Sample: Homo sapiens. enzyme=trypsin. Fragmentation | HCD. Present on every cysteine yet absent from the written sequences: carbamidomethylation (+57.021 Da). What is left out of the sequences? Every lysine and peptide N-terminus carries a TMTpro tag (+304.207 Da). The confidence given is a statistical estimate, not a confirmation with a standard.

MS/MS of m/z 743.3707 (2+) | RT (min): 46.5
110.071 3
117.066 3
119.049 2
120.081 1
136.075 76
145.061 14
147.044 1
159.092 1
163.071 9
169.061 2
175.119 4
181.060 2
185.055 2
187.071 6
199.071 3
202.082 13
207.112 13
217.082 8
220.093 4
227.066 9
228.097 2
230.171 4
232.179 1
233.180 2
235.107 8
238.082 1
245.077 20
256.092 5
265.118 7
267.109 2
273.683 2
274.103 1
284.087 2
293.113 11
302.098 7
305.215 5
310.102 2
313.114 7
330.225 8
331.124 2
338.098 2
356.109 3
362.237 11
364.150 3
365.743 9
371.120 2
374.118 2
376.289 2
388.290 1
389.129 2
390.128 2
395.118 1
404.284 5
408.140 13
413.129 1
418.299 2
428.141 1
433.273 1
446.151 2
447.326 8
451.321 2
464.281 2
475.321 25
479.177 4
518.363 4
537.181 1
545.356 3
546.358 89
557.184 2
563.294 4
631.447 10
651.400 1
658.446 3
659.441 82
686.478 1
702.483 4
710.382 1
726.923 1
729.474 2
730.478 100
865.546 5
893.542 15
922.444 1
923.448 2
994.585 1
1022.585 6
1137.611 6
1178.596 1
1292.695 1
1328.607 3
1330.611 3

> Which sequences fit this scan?
* GIAIAYEDEGSG - very strong

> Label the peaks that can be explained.
y2 = 163.071, y3 = 220.093, b1 = 362.237, b2 = 475.321, b3 = 546.358, b4 = 659.441, b5 = 730.478, b6 = 893.542, b7 = 1022.585, b8 = 1137.611, y2-H2O = 145.061, y3-H2O = 202.082, y4-H2O = 331.124, y5-H2O = 446.151, a2 = 447.326, a3 = 518.363, a4 = 631.447, a5 = 702.483, a6 = 865.546, a7 = 994.585, EG-H2O internal = 169.061, EG internal = 187.071, AY-CO internal = 207.112, ED-CO internal = 217.082, ED-H2O internal = 227.066, AY internal = 235.107, ED internal = 245.077, EGS-H2O internal = 256.092, YE-CO internal = 265.118, EGS internal = 274.103, DEG-H2O internal = 284.087, YE internal = 293.113, DEG internal = 302.098, EDE-H2O internal = 356.109, AYE internal = 364.150, EDE internal = 374.118, DEGS internal = 389.129, YED-H2O internal = 390.128, YED internal = 408.140, AYED internal = 479.177, YEDE internal = 537.181, imm. Y = 136.075, whole tag = 305.215

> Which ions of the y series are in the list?
y2 and y3.